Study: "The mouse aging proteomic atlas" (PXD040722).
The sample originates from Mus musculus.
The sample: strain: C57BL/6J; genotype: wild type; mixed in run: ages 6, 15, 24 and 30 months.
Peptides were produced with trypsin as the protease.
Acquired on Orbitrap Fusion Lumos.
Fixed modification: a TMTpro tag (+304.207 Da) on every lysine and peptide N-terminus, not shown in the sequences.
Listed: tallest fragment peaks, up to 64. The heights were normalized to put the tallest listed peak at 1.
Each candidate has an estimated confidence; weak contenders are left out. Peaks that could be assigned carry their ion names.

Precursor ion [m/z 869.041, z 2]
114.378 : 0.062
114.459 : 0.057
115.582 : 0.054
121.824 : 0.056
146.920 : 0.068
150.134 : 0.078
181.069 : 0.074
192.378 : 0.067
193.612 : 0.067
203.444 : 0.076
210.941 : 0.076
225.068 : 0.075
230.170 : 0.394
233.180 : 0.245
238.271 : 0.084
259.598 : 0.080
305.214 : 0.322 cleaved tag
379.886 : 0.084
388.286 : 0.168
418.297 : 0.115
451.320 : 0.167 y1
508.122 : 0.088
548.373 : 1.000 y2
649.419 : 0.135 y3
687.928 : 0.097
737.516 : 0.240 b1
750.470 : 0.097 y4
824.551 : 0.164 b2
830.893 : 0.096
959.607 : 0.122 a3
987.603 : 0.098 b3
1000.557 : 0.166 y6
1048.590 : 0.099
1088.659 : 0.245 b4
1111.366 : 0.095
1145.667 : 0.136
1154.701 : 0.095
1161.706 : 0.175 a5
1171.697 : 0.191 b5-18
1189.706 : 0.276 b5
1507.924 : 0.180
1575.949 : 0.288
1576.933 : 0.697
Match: KSYTTPK - almost certain
Elemental formula: C61[13C]21H136N12[15N]6O21
Matched intensity: 47%
Bond coverage: 6 of 6
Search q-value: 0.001
Protein: Ubiquitin-ribosomal protein eS31 fusion protein (Rps27a, P62983)
Taxon: Mus musculus